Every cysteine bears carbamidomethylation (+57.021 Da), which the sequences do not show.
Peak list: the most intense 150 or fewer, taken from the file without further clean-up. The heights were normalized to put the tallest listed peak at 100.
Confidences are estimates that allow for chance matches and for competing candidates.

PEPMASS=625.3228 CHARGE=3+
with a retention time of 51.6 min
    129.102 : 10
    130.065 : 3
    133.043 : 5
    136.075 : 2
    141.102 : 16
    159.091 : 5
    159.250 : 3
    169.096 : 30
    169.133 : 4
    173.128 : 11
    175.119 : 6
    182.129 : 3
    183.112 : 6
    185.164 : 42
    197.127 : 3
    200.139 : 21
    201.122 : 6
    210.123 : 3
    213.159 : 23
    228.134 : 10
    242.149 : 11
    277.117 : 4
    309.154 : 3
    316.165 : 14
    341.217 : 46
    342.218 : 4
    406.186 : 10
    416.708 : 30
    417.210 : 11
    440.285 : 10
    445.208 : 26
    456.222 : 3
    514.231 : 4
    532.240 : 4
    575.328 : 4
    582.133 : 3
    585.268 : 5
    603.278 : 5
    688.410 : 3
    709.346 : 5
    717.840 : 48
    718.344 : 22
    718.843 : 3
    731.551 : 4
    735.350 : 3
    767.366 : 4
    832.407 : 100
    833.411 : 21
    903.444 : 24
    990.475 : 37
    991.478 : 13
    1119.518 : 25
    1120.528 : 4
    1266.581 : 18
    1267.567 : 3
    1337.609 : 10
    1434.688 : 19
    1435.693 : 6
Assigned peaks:
| m/z | ion |
|---|---|
| 832.41 | y6 |
| 717.84 | y12²⁺ |
| 341.22 | b3 |
| 185.16 | a2 |
| 990.48 | y8 |
| 169.10 | int PA |
| 416.71 | y6²⁺ |
| 445.21 | int PAFE |
| 1119.52 | y9 |
| 903.44 | y7 |
| 213.16 | b2 |
| 718.34 | y12²⁺+i |
| 833.41 | y6+i |
| 200.14 | int QV-CO |
| 1434.69 | y12 |
| 1266.58 | y10 |
| 141.10 | int PA-CO |
| 316.17 | int PAF |
| 991.48 | y8+i |
| 242.15 | int LQ |
| 417.21 | y6²⁺+i |
| 406.19 | y3 |
| 228.13 | int QV |
| 440.29 | b4 |
| 1337.61 | y11 |
| 175.12 | y1 |
| 1435.69 | y12+i |
| 603.28 | int PAFESA |
| 133.04 | imm C(cam) |
| 767.37 | y13²⁺ |
| 1120.53 | y9+i |
| 532.24 | int PAFES |
| 277.12 | int FE |
| 342.22 | b3+i |
| 169.13 | int VP-CO |
| 197.13 | int VP |
| 735.35 | y5 |
| 718.84 | y12²⁺+2i |
Rank 1: VLQVPAFESAPSK(+114.04)ACR
Estimated probability: 99%
Competing matches: none
Chemical formula: C81H132N24O25S
Matched intensity: 88%

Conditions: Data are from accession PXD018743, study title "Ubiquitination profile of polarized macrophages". The analysed material came from Mus musculus. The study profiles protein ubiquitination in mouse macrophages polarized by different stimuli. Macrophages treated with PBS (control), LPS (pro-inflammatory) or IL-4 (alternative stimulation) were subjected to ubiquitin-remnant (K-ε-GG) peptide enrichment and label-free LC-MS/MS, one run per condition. Sample conditions: material: macrophages; treatment: lipopolysaccharide; extract: K-ε-GG ubiquitin remnant peptide enrichment. Enzyme: trypsin. MS/MS on Q Exactive, fragmentation by HCD.